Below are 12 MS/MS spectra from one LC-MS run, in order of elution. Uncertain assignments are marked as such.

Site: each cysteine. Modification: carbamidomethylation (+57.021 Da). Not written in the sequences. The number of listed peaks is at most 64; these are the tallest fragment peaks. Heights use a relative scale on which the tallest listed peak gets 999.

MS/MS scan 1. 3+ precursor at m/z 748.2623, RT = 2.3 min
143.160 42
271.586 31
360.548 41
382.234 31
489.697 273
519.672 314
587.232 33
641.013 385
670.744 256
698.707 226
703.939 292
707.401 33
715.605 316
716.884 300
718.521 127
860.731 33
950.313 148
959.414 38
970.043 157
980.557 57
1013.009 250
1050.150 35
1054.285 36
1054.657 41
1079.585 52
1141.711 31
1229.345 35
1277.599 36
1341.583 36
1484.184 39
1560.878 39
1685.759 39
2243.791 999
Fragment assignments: no ion series assigned
Match: no peptide assigned
Precursor neutral mass: 2241.765 Da

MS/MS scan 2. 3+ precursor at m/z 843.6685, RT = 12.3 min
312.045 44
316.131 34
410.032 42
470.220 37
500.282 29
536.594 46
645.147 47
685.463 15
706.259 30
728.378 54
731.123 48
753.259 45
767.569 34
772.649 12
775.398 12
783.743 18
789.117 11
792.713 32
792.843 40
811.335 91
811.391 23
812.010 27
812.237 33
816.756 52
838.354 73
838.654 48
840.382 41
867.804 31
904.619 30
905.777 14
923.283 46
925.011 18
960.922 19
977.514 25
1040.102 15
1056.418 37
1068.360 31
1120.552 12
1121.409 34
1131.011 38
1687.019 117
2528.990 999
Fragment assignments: no ion series assigned
Match: no reliable match
Precursor neutral mass: 2527.984 Da

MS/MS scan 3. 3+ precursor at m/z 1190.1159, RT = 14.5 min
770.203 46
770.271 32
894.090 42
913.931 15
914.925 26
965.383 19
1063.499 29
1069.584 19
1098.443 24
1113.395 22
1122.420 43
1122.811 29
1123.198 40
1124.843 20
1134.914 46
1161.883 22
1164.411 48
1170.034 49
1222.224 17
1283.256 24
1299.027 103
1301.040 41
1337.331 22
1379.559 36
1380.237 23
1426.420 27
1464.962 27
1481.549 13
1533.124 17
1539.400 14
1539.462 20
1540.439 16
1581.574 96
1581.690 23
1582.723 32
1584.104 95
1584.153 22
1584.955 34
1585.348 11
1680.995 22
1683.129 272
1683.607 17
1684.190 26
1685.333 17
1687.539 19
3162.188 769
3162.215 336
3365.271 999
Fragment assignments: no ion series assigned
Match: no reliable match
Precursor neutral mass: 3567.326 Da

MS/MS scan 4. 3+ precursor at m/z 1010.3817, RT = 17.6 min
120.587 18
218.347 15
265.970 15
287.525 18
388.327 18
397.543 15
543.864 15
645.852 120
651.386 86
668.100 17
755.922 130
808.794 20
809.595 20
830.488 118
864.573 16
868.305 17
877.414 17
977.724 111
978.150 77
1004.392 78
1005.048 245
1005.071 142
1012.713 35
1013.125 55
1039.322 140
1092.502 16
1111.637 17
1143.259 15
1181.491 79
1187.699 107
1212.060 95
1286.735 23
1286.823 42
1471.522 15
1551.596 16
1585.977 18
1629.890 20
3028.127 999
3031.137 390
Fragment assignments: no ion series assigned
Match: no peptide assigned
Precursor neutral mass: 3028.123 Da

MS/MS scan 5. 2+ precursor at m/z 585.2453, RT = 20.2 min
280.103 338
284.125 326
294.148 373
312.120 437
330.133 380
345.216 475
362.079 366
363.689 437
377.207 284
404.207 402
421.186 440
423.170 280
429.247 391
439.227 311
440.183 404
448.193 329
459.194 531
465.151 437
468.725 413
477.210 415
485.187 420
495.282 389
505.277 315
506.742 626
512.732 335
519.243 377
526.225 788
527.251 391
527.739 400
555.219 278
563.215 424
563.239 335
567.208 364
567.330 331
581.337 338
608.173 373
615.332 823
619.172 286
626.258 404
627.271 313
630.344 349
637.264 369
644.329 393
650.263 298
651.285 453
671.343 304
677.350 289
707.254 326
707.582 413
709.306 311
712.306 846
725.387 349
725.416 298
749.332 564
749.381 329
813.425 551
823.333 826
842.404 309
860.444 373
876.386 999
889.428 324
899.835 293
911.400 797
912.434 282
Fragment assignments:
ion	m/z
y3	345.216
y4	526.225
y5	712.306
y7	911.400
b3	330.133
y6-NH3	823.333
y7-H3PO4	813.425
b3-H2O	312.120
b4-H2O	440.183
b5-H2O	626.258
WT(+79.97)P internal	465.151
Match: EEAQWT(+79.97)PTK
Assignment confidence: 75%
Precursor neutral mass: 1168.476 Da

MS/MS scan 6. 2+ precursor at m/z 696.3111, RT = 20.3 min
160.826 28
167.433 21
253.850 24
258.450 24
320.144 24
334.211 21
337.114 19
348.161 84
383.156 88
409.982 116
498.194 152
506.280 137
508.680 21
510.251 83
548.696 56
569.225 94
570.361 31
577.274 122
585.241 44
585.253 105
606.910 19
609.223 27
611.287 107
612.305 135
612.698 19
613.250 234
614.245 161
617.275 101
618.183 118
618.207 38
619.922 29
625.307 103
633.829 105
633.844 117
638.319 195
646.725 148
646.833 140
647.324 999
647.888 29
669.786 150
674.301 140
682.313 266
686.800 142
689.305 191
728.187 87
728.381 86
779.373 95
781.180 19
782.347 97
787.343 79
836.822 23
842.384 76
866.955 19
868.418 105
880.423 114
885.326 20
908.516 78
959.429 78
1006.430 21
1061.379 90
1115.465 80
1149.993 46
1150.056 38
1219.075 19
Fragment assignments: no ion series assigned
Match: no confident match
Precursor neutral mass: 1390.608 Da

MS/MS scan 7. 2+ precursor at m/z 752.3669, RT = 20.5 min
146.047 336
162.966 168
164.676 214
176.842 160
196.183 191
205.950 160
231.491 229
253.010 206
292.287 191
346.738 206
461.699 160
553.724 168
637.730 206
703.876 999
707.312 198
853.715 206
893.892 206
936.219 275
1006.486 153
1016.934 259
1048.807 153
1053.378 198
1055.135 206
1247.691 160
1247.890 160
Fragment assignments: no ion series assigned
Match: unidentified
Precursor neutral mass: 1502.719 Da

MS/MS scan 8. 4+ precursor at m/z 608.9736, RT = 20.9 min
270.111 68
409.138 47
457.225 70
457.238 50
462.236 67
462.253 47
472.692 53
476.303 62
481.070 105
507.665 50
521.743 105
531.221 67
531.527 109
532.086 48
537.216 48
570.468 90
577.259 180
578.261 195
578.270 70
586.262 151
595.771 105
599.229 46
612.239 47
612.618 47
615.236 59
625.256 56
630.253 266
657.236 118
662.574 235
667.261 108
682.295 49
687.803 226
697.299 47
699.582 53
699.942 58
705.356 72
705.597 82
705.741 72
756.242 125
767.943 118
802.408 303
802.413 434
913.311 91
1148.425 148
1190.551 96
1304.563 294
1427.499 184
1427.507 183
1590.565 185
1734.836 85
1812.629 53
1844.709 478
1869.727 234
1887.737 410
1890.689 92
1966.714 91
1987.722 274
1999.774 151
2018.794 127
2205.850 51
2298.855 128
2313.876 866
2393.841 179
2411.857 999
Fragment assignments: no ion series assigned
Match: none found
Precursor neutral mass: 2431.865 Da

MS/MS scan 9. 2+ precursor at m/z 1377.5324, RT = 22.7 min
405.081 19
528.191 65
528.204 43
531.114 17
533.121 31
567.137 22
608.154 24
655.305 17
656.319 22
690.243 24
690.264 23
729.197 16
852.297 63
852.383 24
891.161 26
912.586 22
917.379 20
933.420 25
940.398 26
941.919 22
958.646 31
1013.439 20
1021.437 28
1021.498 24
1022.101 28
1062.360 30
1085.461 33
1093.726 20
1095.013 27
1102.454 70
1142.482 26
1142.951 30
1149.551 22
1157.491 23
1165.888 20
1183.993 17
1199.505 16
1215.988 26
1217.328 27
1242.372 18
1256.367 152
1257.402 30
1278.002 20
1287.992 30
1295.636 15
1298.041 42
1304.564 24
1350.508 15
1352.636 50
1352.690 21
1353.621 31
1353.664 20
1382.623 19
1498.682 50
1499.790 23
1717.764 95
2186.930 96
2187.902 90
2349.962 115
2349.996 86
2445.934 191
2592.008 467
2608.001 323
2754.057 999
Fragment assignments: no ion series assigned
Match: unidentified
Precursor neutral mass: 2753.050 Da

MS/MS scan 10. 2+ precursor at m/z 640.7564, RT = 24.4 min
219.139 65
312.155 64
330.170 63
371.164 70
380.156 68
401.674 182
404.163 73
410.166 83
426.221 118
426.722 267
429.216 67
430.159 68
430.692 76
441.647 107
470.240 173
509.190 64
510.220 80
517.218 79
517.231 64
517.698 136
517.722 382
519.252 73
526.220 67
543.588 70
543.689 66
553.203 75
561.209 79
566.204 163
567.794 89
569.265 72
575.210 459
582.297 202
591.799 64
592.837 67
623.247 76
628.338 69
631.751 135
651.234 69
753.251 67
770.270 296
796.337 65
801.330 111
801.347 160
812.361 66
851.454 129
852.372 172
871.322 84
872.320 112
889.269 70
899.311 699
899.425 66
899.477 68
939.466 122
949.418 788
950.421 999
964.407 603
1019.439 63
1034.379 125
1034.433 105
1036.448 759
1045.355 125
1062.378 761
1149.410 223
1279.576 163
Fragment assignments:
ion	m/z
b7	770.270
b8	899.311
b9	1062.378
b10	1149.410
b10^2	575.210
y8-H3PO4	852.372
b7-NH3	753.251
b8-H3PO4	801.330
b8-NH3^2	441.647
b9-H3PO4	964.407
b9-NH3	1045.355
b10-H3PO4^2	526.220
b10-H2O^2	566.204
a8	871.322
a9	1034.379
precursor-H2O^2	631.751
Match: KSDSS(+79.97)GQEYSL
Assignment confidence: 45%
Other candidates: KSDS(+79.97)SGQEYSL 30%; KS(+79.97)DSSGQEYSL 25%
The site of the modification is ambiguous.
Precursor neutral mass: 1279.498 Da

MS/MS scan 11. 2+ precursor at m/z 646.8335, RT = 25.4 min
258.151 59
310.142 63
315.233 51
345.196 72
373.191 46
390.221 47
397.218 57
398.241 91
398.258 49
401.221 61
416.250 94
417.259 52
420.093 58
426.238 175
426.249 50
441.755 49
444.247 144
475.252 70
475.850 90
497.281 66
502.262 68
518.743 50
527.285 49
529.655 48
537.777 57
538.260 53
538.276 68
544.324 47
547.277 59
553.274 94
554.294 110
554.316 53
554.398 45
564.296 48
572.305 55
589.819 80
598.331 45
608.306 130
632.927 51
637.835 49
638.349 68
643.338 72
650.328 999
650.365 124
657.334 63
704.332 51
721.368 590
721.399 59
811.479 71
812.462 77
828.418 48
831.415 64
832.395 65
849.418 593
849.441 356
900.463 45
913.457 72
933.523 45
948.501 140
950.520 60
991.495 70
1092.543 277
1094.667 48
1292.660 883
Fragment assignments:
ion	m/z
y5	553.274
y6	650.328
y7	721.368
y8	849.418
y9	948.501
y11	1092.543
b5	444.247
b6	572.305
b7	643.338
y7-NH3	704.332
y8-H2O	831.415
y8-NH3	832.395
y11-H2O^2	537.777
y11-NH3^2	538.260
b5-H2O	426.238
b6-H2O	554.294
a5	416.250
precursor-H2O^2	637.835
precursor	1292.660
y11-H2O^2 isotope	538.276
Match: SLGSVQAPSYGAR
Assignment confidence: 90%
Mods: none; Chemical formula: C55H89N17O19; Precursor mass error: +0.3 ppm; Intensity explained: 61%; Precursor neutral mass: 1291.652 Da

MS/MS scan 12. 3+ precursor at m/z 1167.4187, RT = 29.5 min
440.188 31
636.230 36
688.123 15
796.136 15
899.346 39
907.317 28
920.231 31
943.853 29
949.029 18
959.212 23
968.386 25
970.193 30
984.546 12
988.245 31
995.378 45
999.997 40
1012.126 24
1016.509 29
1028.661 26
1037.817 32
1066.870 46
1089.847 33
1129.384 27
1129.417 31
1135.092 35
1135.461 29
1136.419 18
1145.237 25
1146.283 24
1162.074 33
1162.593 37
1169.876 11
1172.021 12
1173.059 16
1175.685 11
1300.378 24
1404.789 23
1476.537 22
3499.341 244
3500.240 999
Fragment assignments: no ion series assigned
Match: no reliable match
Precursor neutral mass: 3499.234 Da

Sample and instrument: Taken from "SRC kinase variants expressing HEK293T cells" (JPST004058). The biological source of the sample is Homo sapiens. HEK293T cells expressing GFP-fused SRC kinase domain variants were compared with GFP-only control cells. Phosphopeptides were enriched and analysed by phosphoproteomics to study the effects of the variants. Sample details: strain: HEK293T; material: cell lysate; extract: TiO2 phosphopeptide enrichment; genotype: GFP only (control). Cleavage enzyme: trypsin.